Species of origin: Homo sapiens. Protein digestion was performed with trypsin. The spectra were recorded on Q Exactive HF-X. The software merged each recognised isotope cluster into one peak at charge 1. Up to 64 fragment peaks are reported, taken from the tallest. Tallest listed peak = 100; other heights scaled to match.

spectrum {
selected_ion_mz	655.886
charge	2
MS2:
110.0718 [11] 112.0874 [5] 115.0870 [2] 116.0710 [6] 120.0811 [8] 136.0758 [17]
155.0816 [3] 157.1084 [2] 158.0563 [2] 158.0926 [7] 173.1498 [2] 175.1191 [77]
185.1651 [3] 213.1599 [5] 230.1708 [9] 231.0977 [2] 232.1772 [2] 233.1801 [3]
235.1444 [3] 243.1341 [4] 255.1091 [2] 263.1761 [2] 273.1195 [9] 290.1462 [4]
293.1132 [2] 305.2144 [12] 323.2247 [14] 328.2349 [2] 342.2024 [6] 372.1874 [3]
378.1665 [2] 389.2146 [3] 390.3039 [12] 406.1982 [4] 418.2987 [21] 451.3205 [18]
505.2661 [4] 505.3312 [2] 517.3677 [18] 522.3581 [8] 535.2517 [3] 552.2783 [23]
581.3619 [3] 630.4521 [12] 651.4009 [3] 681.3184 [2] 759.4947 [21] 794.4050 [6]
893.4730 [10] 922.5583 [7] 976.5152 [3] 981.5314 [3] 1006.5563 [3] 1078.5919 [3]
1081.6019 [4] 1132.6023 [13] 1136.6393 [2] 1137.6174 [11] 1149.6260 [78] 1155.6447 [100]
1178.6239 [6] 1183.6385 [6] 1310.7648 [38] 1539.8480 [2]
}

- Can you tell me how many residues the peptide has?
  The peptide is 8 residues long.

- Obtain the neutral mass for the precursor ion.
  1309.757 Da, calculated as (m/z − 1.00728) × 2.

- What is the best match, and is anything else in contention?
  (tmtpro)-IVIEYVDR
Confidence: 99%

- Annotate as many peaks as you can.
  112.0874 R-17 immonium
136.0758 Y immonium
157.1084 y1-18
158.0926 y1-17
175.1191 y1
273.1195 y2-17
290.1462 y2
305.2144 whole tag
342.2024 int(VIE)
372.1874 y3-17
378.1665 int(YVD)
389.2146 y3
390.3039 a1
406.1982 int(IEY)
418.2987 b1
505.2661 int(VIEY)
517.3677 b2
535.2517 y4-17
552.2783 y4
630.4521 b3
681.3184 y5
759.4947 b4
794.4050 y6
893.4730 y7
922.5583 b5
1310.7648 p

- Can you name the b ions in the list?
  b1, b2, b3, b4 and b5.

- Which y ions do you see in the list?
  y1, y2, y3, y4, y5, y6 and y7.

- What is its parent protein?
  Complement factor I (CFI, P05156), residues 407 to 414.